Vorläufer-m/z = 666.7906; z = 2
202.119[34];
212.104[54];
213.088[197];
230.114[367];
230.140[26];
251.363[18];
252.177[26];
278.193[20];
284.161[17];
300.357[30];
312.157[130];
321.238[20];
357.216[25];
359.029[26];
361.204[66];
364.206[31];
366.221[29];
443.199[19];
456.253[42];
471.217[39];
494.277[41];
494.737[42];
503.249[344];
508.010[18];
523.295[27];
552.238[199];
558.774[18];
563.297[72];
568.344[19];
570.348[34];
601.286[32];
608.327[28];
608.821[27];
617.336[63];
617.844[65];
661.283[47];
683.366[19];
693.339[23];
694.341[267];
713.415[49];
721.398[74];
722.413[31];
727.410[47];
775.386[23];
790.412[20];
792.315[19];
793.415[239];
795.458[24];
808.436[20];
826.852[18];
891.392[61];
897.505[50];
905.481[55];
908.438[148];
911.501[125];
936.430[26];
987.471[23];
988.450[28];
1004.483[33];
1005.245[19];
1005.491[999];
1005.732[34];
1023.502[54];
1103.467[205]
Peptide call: TQPDVMS[+79.9663]QNAR[+6.0201]
Estimated confidence: 99%
Modified residues: phosphorylation on S7 and a heavy SILAC label on R11 | Precursor mass error: +2.3 ppm | Share of listed intensity explained: 70% | Bonds covered: 7 of 10 | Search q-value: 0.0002 | From protein: Serine/threonine-protein kinase SMG1 (SMG1, Q96Q15) | Residues: 3550-3560 | Organism: Homo sapiens | Observed mass: 1331.567 Da | Order not shown by the fragments: T1-Q2, P3-D4, A10-R11
Peak annotations: 202.119 -> a2+; 212.104 -> b2-H2O+; 213.088 -> b2-NH3+; 230.114 -> b2+; 252.177 -> y2+; 312.157 -> internal-PDV; 366.221 -> y3+; 443.199 -> internal-PDVM; 494.277 -> y4+; 503.249 -> y9-H3PO4++; 552.238 -> y9++; 563.297 -> y5-H3PO4+; 661.283 -> y5+; 694.341 -> y6-H3PO4+; 792.315 -> y6+; 793.415 -> y7-H3PO4+; 891.392 -> y7+; 908.438 -> y8-H3PO4+; 1005.491 -> y9-H3PO4+; 1103.467 -> y9+

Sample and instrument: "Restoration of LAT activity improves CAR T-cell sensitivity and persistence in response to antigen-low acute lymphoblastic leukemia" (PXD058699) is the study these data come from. The sample material stems from Homo sapiens. Recorded for this sample: strain: Jurkat (CD22BBz CAR clone) co-incubated with NALM6; material: cells; time: 15 min co-incubation; extract: phosphopeptides (TiO2 and Fe-NTA enrichment); fraction: high pH fraction 11. The digest was prepared with trypsin. Recorded with HCD fragmentation (instrument: Q Exactive HF-X).